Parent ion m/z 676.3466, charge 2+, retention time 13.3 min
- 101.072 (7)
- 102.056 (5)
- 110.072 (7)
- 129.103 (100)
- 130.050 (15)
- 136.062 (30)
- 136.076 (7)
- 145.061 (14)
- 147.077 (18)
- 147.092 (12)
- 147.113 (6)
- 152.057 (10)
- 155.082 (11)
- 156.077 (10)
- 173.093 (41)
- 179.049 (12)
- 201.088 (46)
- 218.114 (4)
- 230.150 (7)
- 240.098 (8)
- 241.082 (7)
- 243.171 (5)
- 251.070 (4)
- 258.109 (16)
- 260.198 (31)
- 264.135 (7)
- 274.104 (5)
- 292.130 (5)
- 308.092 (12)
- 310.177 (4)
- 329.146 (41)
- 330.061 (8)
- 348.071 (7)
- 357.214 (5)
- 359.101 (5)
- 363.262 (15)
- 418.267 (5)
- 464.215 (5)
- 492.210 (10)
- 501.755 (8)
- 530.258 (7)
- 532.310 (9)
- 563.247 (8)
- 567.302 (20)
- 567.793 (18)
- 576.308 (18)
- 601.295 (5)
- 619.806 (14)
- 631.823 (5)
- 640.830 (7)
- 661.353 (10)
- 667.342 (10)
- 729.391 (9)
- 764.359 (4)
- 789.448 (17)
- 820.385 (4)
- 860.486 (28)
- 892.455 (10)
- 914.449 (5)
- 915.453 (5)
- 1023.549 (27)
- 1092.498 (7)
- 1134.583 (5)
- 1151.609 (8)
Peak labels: 260.20 (y2), 418.27 (y4), 532.31 (y5), 661.35 (y6), 789.45 (y7), 860.49 (y8), 1023.55 (y9), 1151.61 (y10), 576.31 (y10^2+), 640.83 (y11^2+), 201.09 (b2), 329.15 (b3), 492.21 (b4), 563.25 (b5), 820.39 (b7), 1092.50 (b10), 243.17 (y2-NH3), 1134.58 (y10-NH3), 567.30 (y10-H2O^2+), 567.79 (y10-NH3^2+), 631.82 (y11-H2O^2+), 173.09 (a2), 464.22 (a4), 667.34 (prec-H2O^2+), 230.15 (internal-TK), 240.10 (internal-EQ-H2O), 258.11 (internal-EQ), 264.14 (internal-QY-CO), 292.13 (internal-QY), 101.07 (Imm-Q), 102.06 (Imm-E), 136.08 (Imm-Y)
Best candidate: AEQYAKENGTKL
Probability correct: 0.99
Mods: none; Elemental formula: C58H94N16O21; Theoretical neutral mass: 1350.6779 Da; Precursor error: +0.5 ppm; Explained intensity: 54%; Bond coverage: 9 of 11; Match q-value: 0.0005; Protein: Ornithine transcarbamylase, mitochondrial (Otc, P11725); Residues: 233-244; Taxon: Mus musculus; Precursor neutral mass: 1350.679 Da

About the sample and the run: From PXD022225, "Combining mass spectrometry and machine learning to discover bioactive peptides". Organism(s): Mus musculus. Sample conditions: material: liver; strain: C57BL/KS; genotype: Lepr db/+; health: lean control; time: age 15 weeks. The peptides under study were measured in the absence of a protease digestion step. The peptide ions were fragmented by HCD.